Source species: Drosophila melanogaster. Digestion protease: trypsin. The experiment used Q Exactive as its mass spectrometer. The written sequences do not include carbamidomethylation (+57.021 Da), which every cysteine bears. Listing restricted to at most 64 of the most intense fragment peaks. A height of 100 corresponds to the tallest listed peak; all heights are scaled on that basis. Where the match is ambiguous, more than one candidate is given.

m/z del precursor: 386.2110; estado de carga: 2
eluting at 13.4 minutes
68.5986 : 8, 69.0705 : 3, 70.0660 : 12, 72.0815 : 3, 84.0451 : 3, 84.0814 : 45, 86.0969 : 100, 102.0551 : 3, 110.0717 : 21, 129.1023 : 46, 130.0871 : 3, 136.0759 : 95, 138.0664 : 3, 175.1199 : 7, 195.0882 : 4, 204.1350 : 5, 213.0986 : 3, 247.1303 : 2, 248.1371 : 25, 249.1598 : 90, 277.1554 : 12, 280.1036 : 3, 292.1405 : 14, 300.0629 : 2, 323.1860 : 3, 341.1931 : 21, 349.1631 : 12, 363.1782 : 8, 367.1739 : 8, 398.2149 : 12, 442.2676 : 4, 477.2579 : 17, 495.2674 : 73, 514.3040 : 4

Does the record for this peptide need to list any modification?
Nope.

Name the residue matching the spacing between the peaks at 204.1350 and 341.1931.
The two peaks differ by 137.0581; this matches histidine (H), residue mass 137.0589.

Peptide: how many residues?
7 residues.

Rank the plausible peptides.
IYPGHGK (confidence 0.95)

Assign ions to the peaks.
70.0660: P immonium, 84.0814: K-NH3 immonium, 86.0969: L/I immonium, 110.0717: H immonium, 129.1023: y1-H2O, 130.0871: y1-NH3, 136.0759: Y immonium, 195.0882: GH internal, 204.1350: y2, 248.1371: y5++, 249.1598: a2, 277.1554: b2, 292.1405: PGH internal, 341.1931: y3, 349.1631: PGHG internal, 398.2149: y4, 495.2674: y5